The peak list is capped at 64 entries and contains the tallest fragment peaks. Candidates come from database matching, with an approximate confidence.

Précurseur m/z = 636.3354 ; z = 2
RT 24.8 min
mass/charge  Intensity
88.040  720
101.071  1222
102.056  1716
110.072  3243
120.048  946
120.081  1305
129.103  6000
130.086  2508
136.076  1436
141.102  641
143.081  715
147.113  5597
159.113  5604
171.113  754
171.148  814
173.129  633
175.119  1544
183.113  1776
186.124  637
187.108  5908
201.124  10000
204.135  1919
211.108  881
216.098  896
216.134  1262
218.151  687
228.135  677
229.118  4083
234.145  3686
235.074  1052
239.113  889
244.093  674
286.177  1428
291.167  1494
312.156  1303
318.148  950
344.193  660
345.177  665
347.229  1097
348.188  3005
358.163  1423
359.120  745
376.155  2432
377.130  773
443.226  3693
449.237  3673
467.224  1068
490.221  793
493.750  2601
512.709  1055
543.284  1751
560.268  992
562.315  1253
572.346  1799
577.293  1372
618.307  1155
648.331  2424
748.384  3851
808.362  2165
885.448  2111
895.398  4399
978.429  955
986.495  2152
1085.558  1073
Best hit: SVVTHGESLQSK (99%)
Mods: none
Theoretical neutral mass: 1270.6517 Da
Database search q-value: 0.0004
Specificity: one end was not made by the enzyme
Peak identities: [(129.10, "y1-H2O"), (187.11, "b2"), (159.11, "a2"), (147.11, "y1"), (748.38, "y7"), (443.23, "y8++"), (234.15, "y2"), (110.07, "imm(H)"), (493.75, "y9++"), (130.09, "y1-NH3"), (986.50, "y9"), (885.45, "y8"), (543.28, "y10++"), (102.06, "imm(E)"), (286.18, "b3"), (216.13, "y2-H2O"), (562.32, "y5"), (101.07, "imm(Q)"), (1085.56, "y10"), (345.18, "y3-NH3"), (344.19, "y3-H2O")]

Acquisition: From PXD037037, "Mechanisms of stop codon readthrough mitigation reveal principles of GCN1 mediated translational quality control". Species in the dataset: Caenorhabditis elegans and Homo sapiens. The digestion used trypsin. MS2 spectra: HCD, acquired on Q Exactive HF.